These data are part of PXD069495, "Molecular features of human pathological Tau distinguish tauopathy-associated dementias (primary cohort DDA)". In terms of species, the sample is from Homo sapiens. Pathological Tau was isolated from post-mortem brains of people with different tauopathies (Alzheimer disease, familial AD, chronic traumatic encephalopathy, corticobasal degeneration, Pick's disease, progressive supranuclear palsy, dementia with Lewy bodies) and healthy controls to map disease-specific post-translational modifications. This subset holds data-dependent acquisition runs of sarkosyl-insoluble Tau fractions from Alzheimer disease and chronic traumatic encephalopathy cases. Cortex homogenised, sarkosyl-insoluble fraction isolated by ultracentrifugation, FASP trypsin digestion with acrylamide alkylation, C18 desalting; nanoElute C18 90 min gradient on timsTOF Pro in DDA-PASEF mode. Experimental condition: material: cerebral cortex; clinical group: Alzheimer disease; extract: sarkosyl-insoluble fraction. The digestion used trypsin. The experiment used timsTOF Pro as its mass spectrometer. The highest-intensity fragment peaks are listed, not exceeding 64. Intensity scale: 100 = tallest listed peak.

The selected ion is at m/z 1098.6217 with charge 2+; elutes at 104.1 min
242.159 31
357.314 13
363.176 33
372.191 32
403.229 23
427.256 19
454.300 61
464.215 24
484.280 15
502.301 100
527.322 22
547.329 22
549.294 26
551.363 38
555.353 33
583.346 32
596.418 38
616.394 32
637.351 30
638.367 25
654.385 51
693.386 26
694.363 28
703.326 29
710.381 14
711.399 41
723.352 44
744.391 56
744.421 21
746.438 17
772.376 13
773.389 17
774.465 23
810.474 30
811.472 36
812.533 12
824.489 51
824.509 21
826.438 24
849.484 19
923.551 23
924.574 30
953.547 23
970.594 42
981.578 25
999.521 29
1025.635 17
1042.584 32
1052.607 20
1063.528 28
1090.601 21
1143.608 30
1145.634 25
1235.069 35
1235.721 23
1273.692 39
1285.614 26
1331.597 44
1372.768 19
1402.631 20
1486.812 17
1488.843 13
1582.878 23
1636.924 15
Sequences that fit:
1. LQLVEAGLVEC[Propionamide]LLEIVQQK	almost certain, 99%
Cleavages seen: 11 of 18
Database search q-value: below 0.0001
Organism: Homo sapiens
Observed mass: 2195.229 Da
Order taken from the database: L1-V4, E14-I15, Q17-K19
Assignments: 403.229 -> y3; 454.300 -> b4; 502.301 -> y4; 555.353 -> a5; 583.346 -> b5; 637.351 -> y10^2; 654.385 -> b6; 693.386 -> b7-18; 711.399 -> b7; 744.421 -> y6; 824.489 -> b8; 923.551 -> b9; 970.594 -> y8; 1052.607 -> b10; 1273.692 -> y10; 1372.768 -> y11